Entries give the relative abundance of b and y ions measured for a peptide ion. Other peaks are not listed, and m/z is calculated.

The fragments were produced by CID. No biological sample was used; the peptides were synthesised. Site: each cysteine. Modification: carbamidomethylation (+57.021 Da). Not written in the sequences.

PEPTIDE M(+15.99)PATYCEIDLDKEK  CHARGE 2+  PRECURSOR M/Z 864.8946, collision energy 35
#1 m/z=316.13; rel=5; ann=b3+
#2 m/z=404.25; rel=21; ann=y3+
#3 m/z=519.28; rel=11; ann=y4+
#4 m/z=632.36; rel=58; ann=y5+
#5 m/z=656.81; rel=11; ann=y10++
#6 m/z=707.33; rel=16; ann=y11++
#7 m/z=742.85; rel=100; ann=y12++
#8 m/z=747.39; rel=32; ann=y6+
#9 m/z=791.84; rel=37; ann=b13++
#10 m/z=982.40; rel=11; ann=b8+
#11 m/z=989.51; rel=16; ann=y8+
#12 m/z=1097.43; rel=32; ann=b9+
#13 m/z=1149.55; rel=42; ann=y9+
#14 m/z=1210.51; rel=5; ann=b10+
#15 m/z=1312.61; rel=42; ann=y10+
#16 m/z=1325.54; rel=26; ann=b11+
#17 m/z=1413.66; rel=53; ann=y11+
#18 m/z=1484.69; rel=11; ann=y12+

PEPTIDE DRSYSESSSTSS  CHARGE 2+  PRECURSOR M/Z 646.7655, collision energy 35
#1 m/z=193.08; rel=8; ann=y2+
#2 m/z=272.14; rel=8; ann=b2+
#3 m/z=294.13; rel=10; ann=y3+
#4 m/z=359.17; rel=3; ann=b3+
#5 m/z=369.66; rel=10; ann=b6++
#6 m/z=381.16; rel=10; ann=y4+
#7 m/z=468.19; rel=15; ann=y5+
#8 m/z=500.20; rel=8; ann=b9++
#9 m/z=522.23; rel=31; ann=b4+
#10 m/z=550.73; rel=18; ann=b10++
#11 m/z=555.23; rel=46; ann=y6+
#12 m/z=589.25; rel=10; ann=y11++
#13 m/z=594.24; rel=100; ann=b11++
#14 m/z=609.26; rel=33; ann=b5+
#15 m/z=684.27; rel=10; ann=y7+
#16 m/z=738.31; rel=72; ann=b6+
#17 m/z=771.30; rel=21; ann=y8+
#18 m/z=825.34; rel=38; ann=b7+
#19 m/z=912.37; rel=41; ann=b8+
#20 m/z=999.40; rel=44; ann=b9+
#21 m/z=1021.40; rel=10; ann=y10+
#22 m/z=1100.45; rel=85; ann=b10+

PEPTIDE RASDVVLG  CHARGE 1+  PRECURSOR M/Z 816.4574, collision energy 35
#1 m/z=315.18; rel=6; ann=b3+
#2 m/z=430.20; rel=100; ann=b4+
#3 m/z=529.27; rel=8; ann=b5+
#4 m/z=628.34; rel=8; ann=b6+
#5 m/z=741.43; rel=27; ann=b7+

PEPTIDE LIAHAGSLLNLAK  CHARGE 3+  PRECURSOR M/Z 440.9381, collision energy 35
#1 m/z=218.15; rel=2; ann=y2+
#2 m/z=227.18; rel=7; ann=b2+
#3 m/z=279.68; rel=3; ann=y5++
#4 m/z=331.23; rel=1; ann=y3+
#5 m/z=336.23; rel=2; ann=y6++
#6 m/z=382.23; rel=3; ann=b8++
#7 m/z=435.27; rel=5; ann=b4+
#8 m/z=445.28; rel=2; ann=y4+
#9 m/z=495.79; rel=1; ann=b10++
#10 m/z=512.30; rel=1; ann=y10++
#11 m/z=547.82; rel=100; ann=y11++
#12 m/z=552.33; rel=1; ann=b11++
#13 m/z=558.36; rel=13; ann=y5+
#14 m/z=604.36; rel=20; ann=y12++
#15 m/z=650.36; rel=5; ann=b7+
#16 m/z=671.45; rel=1; ann=y6+
#17 m/z=763.45; rel=5; ann=b8+
#18 m/z=815.50; rel=1; ann=y8+
#19 m/z=886.54; rel=2; ann=y9+

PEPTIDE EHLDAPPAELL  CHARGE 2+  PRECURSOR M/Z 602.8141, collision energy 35
#1 m/z=245.19; rel=9; ann=y2+
#2 m/z=374.23; rel=2; ann=y3+
#3 m/z=380.19; rel=1; ann=b3+
#4 m/z=416.20; rel=2; ann=b8++
#5 m/z=480.72; rel=24; ann=b9++
#6 m/z=495.22; rel=3; ann=b4+
#7 m/z=537.27; rel=100; ann=b10++
#8 m/z=542.32; rel=2; ann=y5+
#9 m/z=566.26; rel=22; ann=b5+
#10 m/z=639.37; rel=17; ann=y6+
#11 m/z=663.31; rel=3; ann=b6+
#12 m/z=710.41; rel=2; ann=y7+
#13 m/z=831.40; rel=5; ann=b8+
#14 m/z=960.44; rel=32; ann=b9+
#15 m/z=1073.53; rel=4; ann=b10+

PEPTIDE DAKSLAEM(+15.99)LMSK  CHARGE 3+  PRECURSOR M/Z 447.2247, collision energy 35
#1 m/z=147.11; rel=12; ann=y1+
#2 m/z=158.09; rel=5; ann=b3++
#3 m/z=183.10; rel=10; ann=y3++
#4 m/z=187.07; rel=15; ann=b2+
#5 m/z=201.60; rel=18; ann=b4++
#6 m/z=234.14; rel=32; ann=y2+
#7 m/z=239.64; rel=5; ann=y4++
#8 m/z=258.14; rel=8; ann=b5++
#9 m/z=293.66; rel=43; ann=b6++
#10 m/z=313.16; rel=60; ann=y5++
#11 m/z=315.17; rel=8; ann=b3+
#12 m/z=358.18; rel=62; ann=b7++
#13 m/z=365.19; rel=25; ann=y3+
#14 m/z=377.68; rel=58; ann=y6++
#15 m/z=402.20; rel=20; ann=b4+
#16 m/z=413.20; rel=32; ann=y7++
#17 m/z=431.70; rel=100; ann=b8++
#18 m/z=469.74; rel=5; ann=y8++
#19 m/z=478.27; rel=22; ann=y4+
#20 m/z=488.24; rel=25; ann=b9++
#21 m/z=513.25; rel=8; ann=y9++
#22 m/z=515.28; rel=40; ann=b5+
#23 m/z=553.76; rel=22; ann=b10++
#24 m/z=577.30; rel=60; ann=y10++
#25 m/z=586.32; rel=65; ann=b6+
#26 m/z=597.28; rel=30; ann=b11++
#27 m/z=612.82; rel=32; ann=y11++
#28 m/z=625.30; rel=80; ann=y5+
#29 m/z=715.36; rel=65; ann=b7+
#30 m/z=754.35; rel=32; ann=y6+
#31 m/z=825.38; rel=2; ann=y7+

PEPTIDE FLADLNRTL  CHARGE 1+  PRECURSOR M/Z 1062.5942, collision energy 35
#1 m/z=389.25; rel=1; ann=y3+
#2 m/z=447.22; rel=3; ann=b4+
#3 m/z=503.29; rel=12; ann=y4+
#4 m/z=560.31; rel=2; ann=b5+
#5 m/z=616.38; rel=100; ann=y5+
#6 m/z=674.35; rel=2; ann=b6+
#7 m/z=731.40; rel=6; ann=y6+
#8 m/z=802.44; rel=8; ann=y7+
#9 m/z=830.45; rel=26; ann=b7+
#10 m/z=915.53; rel=2; ann=y8+
#11 m/z=931.50; rel=12; ann=b8+

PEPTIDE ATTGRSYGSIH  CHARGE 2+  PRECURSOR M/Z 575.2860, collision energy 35
#1 m/z=269.16; rel=3; ann=y2+
#2 m/z=356.19; rel=4; ann=y3+
#3 m/z=413.21; rel=6; ann=y4+
#4 m/z=438.72; rel=2; ann=y8++
#5 m/z=487.26; rel=3; ann=b5+
#6 m/z=489.24; rel=15; ann=y9++
#7 m/z=497.75; rel=5; ann=b10++
#8 m/z=539.77; rel=15; ann=y10++
#9 m/z=663.31; rel=3; ann=y6+
#10 m/z=737.36; rel=6; ann=b7+
#11 m/z=794.38; rel=5; ann=b8+
#12 m/z=876.43; rel=3; ann=y8+
#13 m/z=881.41; rel=13; ann=b9+
#14 m/z=977.48; rel=9; ann=y9+
#15 m/z=994.50; rel=100; ann=b10+

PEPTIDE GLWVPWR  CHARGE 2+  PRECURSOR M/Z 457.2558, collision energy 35
#1 m/z=171.11; rel=9; ann=b2+
#2 m/z=175.12; rel=16; ann=y1+
#3 m/z=357.19; rel=59; ann=b3+
#4 m/z=361.20; rel=4; ann=y2+
#5 m/z=372.20; rel=100; ann=y5++
#6 m/z=428.75; rel=35; ann=y6++
#7 m/z=553.31; rel=1; ann=b5+
#8 m/z=557.32; rel=37; ann=y4+
#9 m/z=739.39; rel=2; ann=b6+
#10 m/z=743.40; rel=36; ann=y5+

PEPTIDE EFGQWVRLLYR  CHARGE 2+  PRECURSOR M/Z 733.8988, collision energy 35
#1 m/z=338.18; rel=5; ann=y2+
#2 m/z=451.27; rel=5; ann=y3+
#3 m/z=452.23; rel=1; ann=b7++
#4 m/z=503.30; rel=2; ann=y7++
#5 m/z=564.35; rel=10; ann=y4+
#6 m/z=565.31; rel=3; ann=b9++
#7 m/z=567.33; rel=3; ann=y8++
#8 m/z=595.84; rel=3; ann=y9++
#9 m/z=648.28; rel=2; ann=b5+
#10 m/z=669.38; rel=100; ann=y10++
#11 m/z=720.45; rel=2; ann=y5+
#12 m/z=819.52; rel=1; ann=y6+
#13 m/z=903.45; rel=4; ann=b7+
#14 m/z=1016.53; rel=4; ann=b8+
#15 m/z=1129.62; rel=9; ann=b9+
#16 m/z=1292.68; rel=16; ann=b10+

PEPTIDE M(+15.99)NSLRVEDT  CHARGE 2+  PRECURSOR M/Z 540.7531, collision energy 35
#1 m/z=235.09; rel=17; ann=y2+
#2 m/z=262.09; rel=21; ann=b2+
#3 m/z=349.12; rel=8; ann=b3+
#4 m/z=359.19; rel=1; ann=b6++
#5 m/z=364.14; rel=7; ann=y3+
#6 m/z=366.70; rel=1; ann=y6++
#7 m/z=410.21; rel=3; ann=y7++
#8 m/z=423.71; rel=11; ann=b7++
#9 m/z=462.20; rel=6; ann=b4+
#10 m/z=463.20; rel=10; ann=y4+
#11 m/z=467.24; rel=6; ann=y8++
#12 m/z=481.22; rel=100; ann=b8++
#13 m/z=618.30; rel=11; ann=b5+
#14 m/z=619.30; rel=15; ann=y5+
#15 m/z=717.37; rel=19; ann=b6+
#16 m/z=732.39; rel=18; ann=y6+
#17 m/z=819.42; rel=17; ann=y7+
#18 m/z=846.41; rel=38; ann=b7+
#19 m/z=933.46; rel=3; ann=y8+
#20 m/z=961.44; rel=11; ann=b8+